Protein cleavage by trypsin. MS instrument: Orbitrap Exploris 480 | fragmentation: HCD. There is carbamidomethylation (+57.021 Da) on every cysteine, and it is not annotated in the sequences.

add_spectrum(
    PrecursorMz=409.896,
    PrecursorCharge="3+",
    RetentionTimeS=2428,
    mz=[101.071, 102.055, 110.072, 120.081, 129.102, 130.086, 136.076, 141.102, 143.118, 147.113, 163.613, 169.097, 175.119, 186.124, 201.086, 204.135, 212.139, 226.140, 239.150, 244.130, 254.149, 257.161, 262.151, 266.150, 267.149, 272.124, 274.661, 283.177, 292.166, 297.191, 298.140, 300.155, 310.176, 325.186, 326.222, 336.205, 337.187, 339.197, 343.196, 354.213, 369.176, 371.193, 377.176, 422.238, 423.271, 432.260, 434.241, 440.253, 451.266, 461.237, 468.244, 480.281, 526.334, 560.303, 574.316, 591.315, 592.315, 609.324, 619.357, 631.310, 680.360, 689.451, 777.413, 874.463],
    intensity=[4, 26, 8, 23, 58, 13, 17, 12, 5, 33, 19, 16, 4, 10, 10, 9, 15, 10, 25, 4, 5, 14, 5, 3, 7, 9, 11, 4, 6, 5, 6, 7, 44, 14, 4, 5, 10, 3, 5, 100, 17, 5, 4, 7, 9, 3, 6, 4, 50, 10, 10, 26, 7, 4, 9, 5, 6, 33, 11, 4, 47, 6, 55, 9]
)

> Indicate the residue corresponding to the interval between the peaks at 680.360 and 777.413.
The step is 97.053; proline (P) has residue mass 97.053 and matches it.

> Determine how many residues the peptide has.
The peptide has 12 residues.

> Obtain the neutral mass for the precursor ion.
From (m/z − 1.00728) × 3 we get 1226.666 Da.

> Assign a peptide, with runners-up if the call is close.
GKAPPPAEAVYK
Match confidence: confident, 99%

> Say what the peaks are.
imm(E) 102.055 | b3-H2O++ 120.081 | y1-H2O+ 129.102 | y1-NH3+ 130.086 | imm(Y) 136.076 | y1+ 147.113 | b2-NH3+ 169.097 | b2+ 186.124 | int(AE) 201.086 | b5++ 226.140 | b3-H2O+ 239.150 | b3+ 257.161 | b6-NH3++ 266.150 | int(AEA) 272.124 | b6++ 274.661 | y2-H2O+ 292.166 | int(KAP) 297.191 | int(PAE) 298.140 | int(EAV) 300.155 | y2+ 310.176 | b4-H2O+ 336.205 | b4-NH3+ 337.187 | b4+ 354.213 | int(PAEA) 369.176 | int(AEAV) 371.193 | a5+ 423.271 | b5-NH3+ 434.241 | b5+ 451.266 | int(PAEAV) 468.244 | y4+ 480.281 | y5-H2O+ 591.315 | y5+ 609.324 | b7+ 619.357 | int(PAEAVY) 631.310 | y6+ 680.360 | y7+ 777.413 | y8+ 874.463